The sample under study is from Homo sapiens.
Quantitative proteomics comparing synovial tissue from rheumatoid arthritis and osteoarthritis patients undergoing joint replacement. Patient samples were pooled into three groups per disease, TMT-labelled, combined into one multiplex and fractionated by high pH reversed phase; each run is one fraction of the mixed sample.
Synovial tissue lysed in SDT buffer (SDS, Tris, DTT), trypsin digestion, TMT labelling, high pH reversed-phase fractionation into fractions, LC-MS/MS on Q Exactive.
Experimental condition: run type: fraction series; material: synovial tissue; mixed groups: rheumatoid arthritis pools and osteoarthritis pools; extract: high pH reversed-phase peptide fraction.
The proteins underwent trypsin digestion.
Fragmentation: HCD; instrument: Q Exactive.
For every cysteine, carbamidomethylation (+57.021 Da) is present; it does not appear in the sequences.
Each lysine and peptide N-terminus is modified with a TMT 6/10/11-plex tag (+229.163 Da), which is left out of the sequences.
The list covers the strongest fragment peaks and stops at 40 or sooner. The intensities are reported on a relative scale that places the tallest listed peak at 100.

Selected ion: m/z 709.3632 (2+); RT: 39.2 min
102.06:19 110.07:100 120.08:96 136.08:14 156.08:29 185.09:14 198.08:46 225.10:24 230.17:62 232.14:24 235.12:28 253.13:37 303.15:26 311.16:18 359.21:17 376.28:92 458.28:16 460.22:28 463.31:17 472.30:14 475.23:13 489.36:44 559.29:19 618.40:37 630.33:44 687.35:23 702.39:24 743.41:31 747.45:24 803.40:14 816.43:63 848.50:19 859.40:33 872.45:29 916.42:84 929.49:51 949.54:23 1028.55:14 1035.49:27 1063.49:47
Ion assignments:
303.15	y2 +HF
460.22	b2 +DD
559.29	b3 +V
630.33	b4 +A
743.41	b5 +L
872.45	b6 +E
1028.55	b8 +GV
102.06	Imm-E
110.07	Imm-H
120.08	Imm-F
230.17	tag ion
Match: DDVALEGVSHF (confidence 0.99)
Modifications: only the fixed ones
Chemical formula: C60[13C]4H97N14[15N]O21
Error: +2.1 ppm
Explained intensity: 34%
Cleavages seen: 7 of 10
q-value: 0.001
From protein: Ferritin light chain (FTL, P02792)
Specificity: one end was not made by the enzyme
Residues the ladder does not order: D1-D2, G7-V8, H10-F11